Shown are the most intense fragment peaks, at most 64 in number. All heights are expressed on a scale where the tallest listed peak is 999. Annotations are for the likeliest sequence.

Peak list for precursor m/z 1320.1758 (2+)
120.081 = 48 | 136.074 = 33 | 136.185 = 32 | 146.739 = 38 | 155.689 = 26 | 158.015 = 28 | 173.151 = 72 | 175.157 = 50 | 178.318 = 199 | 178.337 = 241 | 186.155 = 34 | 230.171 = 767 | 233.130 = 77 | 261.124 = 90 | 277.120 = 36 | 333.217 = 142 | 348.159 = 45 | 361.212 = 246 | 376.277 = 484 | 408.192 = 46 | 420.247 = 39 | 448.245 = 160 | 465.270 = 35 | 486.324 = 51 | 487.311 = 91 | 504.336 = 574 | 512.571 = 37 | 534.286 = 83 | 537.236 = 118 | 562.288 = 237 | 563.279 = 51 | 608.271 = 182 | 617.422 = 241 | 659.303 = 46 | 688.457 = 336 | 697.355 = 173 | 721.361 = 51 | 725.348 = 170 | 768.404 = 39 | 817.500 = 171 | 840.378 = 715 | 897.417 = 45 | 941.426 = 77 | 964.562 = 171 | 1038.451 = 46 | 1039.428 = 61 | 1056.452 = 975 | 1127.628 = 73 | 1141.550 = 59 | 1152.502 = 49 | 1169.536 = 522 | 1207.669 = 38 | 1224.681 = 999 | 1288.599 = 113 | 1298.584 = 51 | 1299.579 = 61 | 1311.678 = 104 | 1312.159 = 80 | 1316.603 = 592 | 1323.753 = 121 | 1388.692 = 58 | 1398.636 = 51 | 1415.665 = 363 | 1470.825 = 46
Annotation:
376.277,y1
504.336,y2
617.422,y3
688.457,y4
817.500,y5
964.562,y6
1127.628,y7
1224.681,y8
1323.753,y9
1470.825,y10
361.212,b1
448.245,b2
562.288,b3
725.348,b4
840.378,b5
941.426,b6
1056.452,b7
1169.536,b8
1316.603,b9
1415.665,b10
486.324,y2-H2O
487.311,y2-NH3
1207.669,y8-NH3
1038.451,b7-H2O
1039.428,b7-NH3
1152.502,b8-NH3
1298.584,b9-H2O
1299.579,b9-NH3
1398.636,b10-NH3
333.217,a1
420.247,a2
534.286,a3
697.355,a4
1141.550,a8
1311.678,precursor-NH3(2+)
233.130,internal PY-CO
261.124,internal PY
277.120,internal FE
348.159,internal FEA
408.192,internal PYF
537.236,internal PYFE
608.271,internal PYFEA
721.361,internal PYFEAI
120.081,immonium F
136.074,immonium Y
230.171,intact tag
Best match: [+229.1629]-MSNYDTDLFVPYFEAIQK[+229.1629] (confidence 99%)
Modified residues: a TMT 6/10/11-plex tag on the N-terminus and a TMT 6/10/11-plex tag on K18; Molecular formula: C117[13C]8H185N23[15N]2O35S; Precursor error: -0.9 ppm; Explained intensity: 89%; From protein: Alanine--tRNA ligase, cytoplasmic (AARS1, P49588); Residues: 255-272; Stretches of unproven order: none

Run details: This one is from Homo sapiens. Sample conditions: material: cultured cells. Enzyme: trypsin. Precursors were fragmented using HCD; instrument: Orbitrap Fusion Lumos.